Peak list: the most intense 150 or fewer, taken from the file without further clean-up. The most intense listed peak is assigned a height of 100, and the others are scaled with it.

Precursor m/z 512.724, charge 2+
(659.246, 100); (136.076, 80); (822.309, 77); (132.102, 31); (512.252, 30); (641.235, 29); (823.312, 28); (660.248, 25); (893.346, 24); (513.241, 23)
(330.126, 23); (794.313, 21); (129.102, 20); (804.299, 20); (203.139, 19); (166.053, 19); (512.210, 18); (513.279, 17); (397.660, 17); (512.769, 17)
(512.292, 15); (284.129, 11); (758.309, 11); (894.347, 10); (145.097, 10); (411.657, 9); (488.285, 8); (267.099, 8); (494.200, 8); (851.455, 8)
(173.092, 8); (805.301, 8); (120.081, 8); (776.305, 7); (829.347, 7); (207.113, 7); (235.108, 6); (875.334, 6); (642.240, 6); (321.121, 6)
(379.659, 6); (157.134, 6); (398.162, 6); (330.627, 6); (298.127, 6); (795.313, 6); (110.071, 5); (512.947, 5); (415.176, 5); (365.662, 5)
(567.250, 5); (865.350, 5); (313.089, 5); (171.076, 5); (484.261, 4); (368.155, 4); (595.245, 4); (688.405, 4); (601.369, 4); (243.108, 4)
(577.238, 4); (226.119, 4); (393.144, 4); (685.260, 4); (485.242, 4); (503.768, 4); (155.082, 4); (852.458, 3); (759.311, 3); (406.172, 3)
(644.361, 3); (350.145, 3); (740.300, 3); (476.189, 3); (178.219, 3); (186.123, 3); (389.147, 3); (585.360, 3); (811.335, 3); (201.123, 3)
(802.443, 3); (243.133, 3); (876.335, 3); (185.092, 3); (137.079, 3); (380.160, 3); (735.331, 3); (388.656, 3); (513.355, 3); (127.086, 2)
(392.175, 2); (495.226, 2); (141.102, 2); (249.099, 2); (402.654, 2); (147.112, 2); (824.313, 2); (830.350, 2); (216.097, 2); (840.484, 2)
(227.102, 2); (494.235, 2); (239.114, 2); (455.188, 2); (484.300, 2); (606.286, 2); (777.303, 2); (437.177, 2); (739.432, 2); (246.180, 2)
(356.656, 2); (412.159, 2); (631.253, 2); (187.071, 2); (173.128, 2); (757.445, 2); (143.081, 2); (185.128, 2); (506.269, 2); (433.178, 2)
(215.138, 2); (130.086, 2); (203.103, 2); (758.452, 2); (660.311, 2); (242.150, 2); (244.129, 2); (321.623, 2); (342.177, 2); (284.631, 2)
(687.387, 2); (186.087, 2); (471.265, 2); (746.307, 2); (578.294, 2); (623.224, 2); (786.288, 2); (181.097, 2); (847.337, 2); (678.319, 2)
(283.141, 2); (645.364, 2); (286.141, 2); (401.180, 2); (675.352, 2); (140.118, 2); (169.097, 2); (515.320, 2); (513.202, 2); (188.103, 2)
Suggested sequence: EHTSGM[Oxidation]YAI 99%
Monoisotopic mass: 1023.4331 Da
Share of listed intensity explained: 57%
Backbone bonds with an ion: 5 of 8
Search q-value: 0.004
Taxon: Homo sapiens
Residues whose order the peaks leave open: E1-T3, G5-M6
Assigned peaks:
m/z 110.071: Imm-H
m/z 132.102: y1
m/z 136.076: Imm-Y
m/z 137.079: Imm-Y isotope
m/z 185.128: y2-H2O
m/z 203.139: y2
m/z 207.113: internal YA-CO
m/z 235.108: internal YA
m/z 239.114: a2
m/z 249.099: b2-H2O
m/z 321.121: b6-H2O(2+)
m/z 321.623: b6-H2O(2+) isotope
m/z 330.126: b6(2+)
m/z 330.627: b6(2+) isotope
m/z 350.145: b3-H2O
m/z 368.155: b3
m/z 393.144: internal TSGM[Oxidation]
m/z 402.654: b7-H2O(2+)
m/z 411.657: b7(2+)
m/z 412.159: b7(2+) isotope
m/z 437.177: b4-H2O
m/z 455.188: b4
m/z 494.200: b5-H2O
m/z 495.226: y4-H2O
m/z 595.245: b6-CH4SO
m/z 631.253: a6
m/z 641.235: b6-H2O
m/z 642.240: b6-H2O isotope
m/z 659.246: b6
m/z 660.248: b6 isotope
m/z 758.309: b7-CH4SO
m/z 759.311: b7-CH4SO isotope
m/z 794.313: a7
m/z 795.313: a7 isotope
m/z 804.299: b7-H2O
m/z 805.301: b7-H2O isotope
m/z 822.309: b7
m/z 823.312: b7 isotope
m/z 824.313: b7 2nd isotope
m/z 829.347: b8-CH4SO
m/z 830.350: b8-CH4SO isotope
m/z 865.350: a8
m/z 875.334: b8-H2O
m/z 876.335: b8-H2O isotope
m/z 893.346: b8
m/z 894.347: b8 isotope
Likely also present: TATKIEITM[Oxidation], 2+, precursor 512.27. Ions: y1 166.053, b2 173.092, y2 267.099, b5 515.320, b6 644.361, b7 757.445, y7 851.455

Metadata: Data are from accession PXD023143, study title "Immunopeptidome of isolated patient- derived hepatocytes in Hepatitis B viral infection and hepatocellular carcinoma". Sample origin: Homo sapiens. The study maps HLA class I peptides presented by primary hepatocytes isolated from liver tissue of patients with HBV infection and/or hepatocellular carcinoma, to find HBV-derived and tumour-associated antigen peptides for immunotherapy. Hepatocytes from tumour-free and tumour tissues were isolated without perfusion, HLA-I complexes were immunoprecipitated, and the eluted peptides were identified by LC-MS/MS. Sample conditions: extract: HLA-I bound peptides (immunoprecipitation). The peptides went into the measurement without being digested by a protease. Fragmentation by HCD; spectra measured on Orbitrap Fusion Lumos.